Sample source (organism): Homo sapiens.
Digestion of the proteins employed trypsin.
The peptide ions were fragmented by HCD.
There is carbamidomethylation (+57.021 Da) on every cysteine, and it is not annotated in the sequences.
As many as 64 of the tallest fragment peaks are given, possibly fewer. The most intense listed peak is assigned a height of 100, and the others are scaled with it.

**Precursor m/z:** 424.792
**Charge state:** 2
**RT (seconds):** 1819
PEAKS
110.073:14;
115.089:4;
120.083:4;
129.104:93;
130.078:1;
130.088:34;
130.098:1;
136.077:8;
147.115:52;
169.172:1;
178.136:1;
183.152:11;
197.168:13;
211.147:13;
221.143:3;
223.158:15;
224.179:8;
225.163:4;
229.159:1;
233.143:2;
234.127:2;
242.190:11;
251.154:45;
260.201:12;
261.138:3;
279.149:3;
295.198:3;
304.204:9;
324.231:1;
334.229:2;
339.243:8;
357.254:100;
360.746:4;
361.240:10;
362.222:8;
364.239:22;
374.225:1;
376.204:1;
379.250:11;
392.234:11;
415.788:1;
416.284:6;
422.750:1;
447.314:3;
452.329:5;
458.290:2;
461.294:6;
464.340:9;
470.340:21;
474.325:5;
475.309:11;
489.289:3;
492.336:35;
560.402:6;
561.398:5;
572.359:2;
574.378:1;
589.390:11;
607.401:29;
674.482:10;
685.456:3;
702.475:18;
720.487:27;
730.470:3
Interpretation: KLHIPLK (prob. 0.50) or KLHLPLK (prob. 0.50)
Neutral mass: 847.569 Da
Assigned peaks, assuming the first: 110.073 is imm(H), 129.104 is y1-H2O+, 130.088 is y1-NH3+, 147.115 is y1+, 183.152 is internal IP-CO, 211.147 is internal IP, 223.158 is internal LH-CO, 224.179 is b2-H2O+, 225.163 is b2-NH3+, 242.190 is b2+, 251.154 is internal LH, 260.201 is y2+, 295.198 is b5++, 304.204 is y5++, 324.231 is internal IPL, 339.243 is y3-H2O+, 357.254 is y3+, 360.746 is y6++, 361.240 is b3-H2O+, 362.222 is b3-NH3+, 364.239 is internal LHI, 379.250 is b3+, 415.788 is precursor-H2O++, 416.284 is precursor-NH3++, 452.329 is y4-H2O+, 461.294 is internal LHIP, 464.340 is a4+, 470.340 is y4+, 474.325 is b4-H2O+, 475.309 is b4-NH3+, 492.336 is b4+, 561.398 is a5+, 572.359 is b5-NH3+, 589.390 is b5+, 607.401 is y5+, 674.482 is a6+, 702.475 is b6+, 720.487 is y6+